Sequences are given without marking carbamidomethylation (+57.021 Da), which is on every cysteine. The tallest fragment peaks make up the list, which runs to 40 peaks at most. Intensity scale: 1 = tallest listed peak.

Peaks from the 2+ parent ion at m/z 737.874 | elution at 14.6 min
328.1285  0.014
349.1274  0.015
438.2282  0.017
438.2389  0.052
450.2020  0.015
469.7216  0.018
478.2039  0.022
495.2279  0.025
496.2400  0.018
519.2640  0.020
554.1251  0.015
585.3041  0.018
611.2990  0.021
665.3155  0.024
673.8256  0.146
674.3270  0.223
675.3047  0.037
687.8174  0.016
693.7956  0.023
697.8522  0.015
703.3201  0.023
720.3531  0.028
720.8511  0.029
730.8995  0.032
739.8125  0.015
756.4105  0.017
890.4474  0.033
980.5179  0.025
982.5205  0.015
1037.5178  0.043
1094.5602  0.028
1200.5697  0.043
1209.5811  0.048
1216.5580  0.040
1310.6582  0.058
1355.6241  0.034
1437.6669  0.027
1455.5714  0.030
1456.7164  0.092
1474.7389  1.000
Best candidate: KHDNPQVAFYQK
Confidence: very strong
PTMs: none
Calculated mass: 1473.7365 Da
Matched intensity: 75%
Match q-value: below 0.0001
Order taken from the database: P5-Q6, V7-A8, Q11-K12
Peaks accounted for: y3 (438.2389), y4 (585.3041), y8 (980.5179), y9 (1094.5602), y10 (1209.5811), y11 2+ (673.8256), b4 (495.2279), b6 (720.3531), b8 (890.4474), b9 (1037.5178), b9 2+ (519.2640), b10 (1200.5697), y11-NH3 2+ (665.3155), b4-NH3 (478.2039), b6-NH3 (703.3201), parent (1474.7389), y11 2+ isotope (674.3270)

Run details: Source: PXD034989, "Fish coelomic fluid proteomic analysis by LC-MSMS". The enzyme used for digestion was trypsin. The mass spectrometer was timsTOF Pro.